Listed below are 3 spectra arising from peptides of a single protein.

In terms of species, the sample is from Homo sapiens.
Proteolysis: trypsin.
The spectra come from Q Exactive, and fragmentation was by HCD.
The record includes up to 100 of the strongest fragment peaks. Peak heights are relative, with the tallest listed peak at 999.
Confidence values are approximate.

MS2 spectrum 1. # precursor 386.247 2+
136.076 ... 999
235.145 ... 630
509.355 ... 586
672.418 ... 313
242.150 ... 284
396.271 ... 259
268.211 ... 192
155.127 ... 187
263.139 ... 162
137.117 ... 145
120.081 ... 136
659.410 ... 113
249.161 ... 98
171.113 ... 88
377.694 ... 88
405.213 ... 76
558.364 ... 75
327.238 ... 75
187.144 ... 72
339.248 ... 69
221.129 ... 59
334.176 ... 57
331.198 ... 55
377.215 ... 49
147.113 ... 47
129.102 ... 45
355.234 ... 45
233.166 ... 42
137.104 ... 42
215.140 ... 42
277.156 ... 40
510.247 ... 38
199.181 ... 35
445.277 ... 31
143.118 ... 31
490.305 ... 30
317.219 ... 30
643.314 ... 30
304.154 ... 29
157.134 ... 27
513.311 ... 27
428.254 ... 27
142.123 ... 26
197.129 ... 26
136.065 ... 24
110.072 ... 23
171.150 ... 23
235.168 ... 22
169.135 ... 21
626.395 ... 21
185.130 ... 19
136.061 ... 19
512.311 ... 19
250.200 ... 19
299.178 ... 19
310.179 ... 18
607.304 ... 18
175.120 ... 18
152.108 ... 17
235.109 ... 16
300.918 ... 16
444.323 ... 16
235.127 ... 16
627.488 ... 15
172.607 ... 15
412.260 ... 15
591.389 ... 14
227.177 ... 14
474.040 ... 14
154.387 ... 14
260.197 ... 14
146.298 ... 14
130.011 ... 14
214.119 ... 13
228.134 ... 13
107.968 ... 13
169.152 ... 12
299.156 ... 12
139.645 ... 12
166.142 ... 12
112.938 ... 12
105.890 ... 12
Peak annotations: 136.076 (immonium Y) | 137.117 (y1-H2O) | 143.118 (internal LG-CO) | 155.127 (y1) | 157.134 (internal AL-CO) | 171.113 (internal LG) | 185.130 (internal AL) | 235.145 (a2) | 242.150 (internal LGA) | 249.161 (internal YL-CO) | 250.200 (y2-H2O) | 263.139 (b2) | 268.211 (y2) | 277.156 (internal YL) | 334.176 (internal YLG) | 339.248 (y3) | 355.234 (internal LGAL) | 396.271 (y4) | 405.213 (internal YLGA) | 509.355 (y5) | 672.418 (y6)
Call: VYLGALK[Label:13C(6)15N(2)] 99%

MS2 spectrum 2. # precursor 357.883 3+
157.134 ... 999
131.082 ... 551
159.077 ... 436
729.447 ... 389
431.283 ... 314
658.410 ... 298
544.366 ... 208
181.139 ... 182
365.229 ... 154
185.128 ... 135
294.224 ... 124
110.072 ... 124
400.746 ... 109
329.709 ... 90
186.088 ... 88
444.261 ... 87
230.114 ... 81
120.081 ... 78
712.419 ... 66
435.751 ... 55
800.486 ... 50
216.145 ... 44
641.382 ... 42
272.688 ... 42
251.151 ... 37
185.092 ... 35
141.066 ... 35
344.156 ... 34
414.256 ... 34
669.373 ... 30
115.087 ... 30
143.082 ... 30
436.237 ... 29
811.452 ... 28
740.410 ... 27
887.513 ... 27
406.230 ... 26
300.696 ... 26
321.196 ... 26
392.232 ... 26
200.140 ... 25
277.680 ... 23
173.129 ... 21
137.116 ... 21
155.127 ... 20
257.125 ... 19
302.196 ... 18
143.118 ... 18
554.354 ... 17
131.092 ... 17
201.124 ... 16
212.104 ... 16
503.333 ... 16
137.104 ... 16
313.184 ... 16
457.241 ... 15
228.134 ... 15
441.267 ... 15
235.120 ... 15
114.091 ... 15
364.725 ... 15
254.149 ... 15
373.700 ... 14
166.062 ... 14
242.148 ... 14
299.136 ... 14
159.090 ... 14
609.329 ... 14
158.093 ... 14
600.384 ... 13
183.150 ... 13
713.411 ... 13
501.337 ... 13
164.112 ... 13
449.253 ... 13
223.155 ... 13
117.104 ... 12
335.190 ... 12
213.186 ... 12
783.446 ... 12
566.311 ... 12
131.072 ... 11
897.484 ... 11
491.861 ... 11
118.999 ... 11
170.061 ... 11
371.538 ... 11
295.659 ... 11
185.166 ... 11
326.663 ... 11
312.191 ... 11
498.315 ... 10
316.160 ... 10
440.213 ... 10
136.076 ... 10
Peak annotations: 110.072 (immonium H) | 115.087 (internal AA-CO) | 131.082 (internal SA-CO) | 141.066 (internal SA-H2O) | 143.082 (internal AA) | 157.134 (a2) | 158.093 (internal AN-CO) | 159.077 (internal SA) | 164.112 (y1-NH3) | 173.129 (internal IS-CO) | 181.139 (y1) | 185.128 (b2) | 186.088 (internal AN) | 200.140 (internal NL-CO) | 201.124 (internal IS) | 212.104 (internal SAA-H2O) | 216.145 (y3++) | 223.155 (internal LH-CO) | 228.134 (internal NL) | 230.114 (internal SAA) | 251.151 (internal LH) | 254.149 (b3-H2O) | 257.125 (internal AAN) | 272.688 (y4++) | 294.224 (y2) | 321.196 (y5-NH3++) | 329.709 (y5++) | 344.156 (internal SAAN) | 365.229 (y6++) | 392.232 (y7-NH3++) | 400.746 (y7++) | 414.256 (y3-NH3) | 431.283 (y3) | 435.751 (y8-NH3++) | 444.261 (y8++) | 544.366 (y4) | 641.382 (y5-NH3) | 658.410 (y5) | 712.419 (y6-NH3) | 729.447 (y6) | 800.486 (y7) | 887.513 (y8)
Call: AISAANLHLR[Label:13C(6)] 99%

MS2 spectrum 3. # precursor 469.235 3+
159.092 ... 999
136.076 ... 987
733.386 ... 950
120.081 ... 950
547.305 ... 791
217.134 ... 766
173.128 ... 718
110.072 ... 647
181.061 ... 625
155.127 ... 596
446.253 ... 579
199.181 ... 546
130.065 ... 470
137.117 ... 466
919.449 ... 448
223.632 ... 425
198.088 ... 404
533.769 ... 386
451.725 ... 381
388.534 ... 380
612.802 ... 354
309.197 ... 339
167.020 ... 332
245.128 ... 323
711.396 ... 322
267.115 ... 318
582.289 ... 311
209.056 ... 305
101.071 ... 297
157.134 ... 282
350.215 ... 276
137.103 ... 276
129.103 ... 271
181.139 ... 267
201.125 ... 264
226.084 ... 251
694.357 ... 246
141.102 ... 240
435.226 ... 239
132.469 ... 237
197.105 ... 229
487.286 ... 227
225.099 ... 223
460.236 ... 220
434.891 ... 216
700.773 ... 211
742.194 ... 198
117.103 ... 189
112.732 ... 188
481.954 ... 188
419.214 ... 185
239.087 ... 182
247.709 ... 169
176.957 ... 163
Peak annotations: 101.071 (a1) | 110.072 (immonium H) | 120.081 (immonium F) | 159.092 (immonium W) | 181.139 (y1) | 217.134 (internal PF-CO) | 223.632 (y3++) | 225.099 (b2-H2O) | 226.084 (b2-NH3) | 245.128 (internal PF) | 309.197 (y2) | 388.534 (y8+++) | 446.253 (y3) | 451.725 (y6-NH3++) | 460.236 (y6++) | 533.769 (y7++) | 547.305 (y4) | 582.289 (y8++) | 733.386 (y5)
Call: QNPFWWTHQR[Label:13C(6)] 99%

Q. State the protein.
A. Pre-mRNA-processing-splicing factor 8 (PRPF8, Q6P2Q9).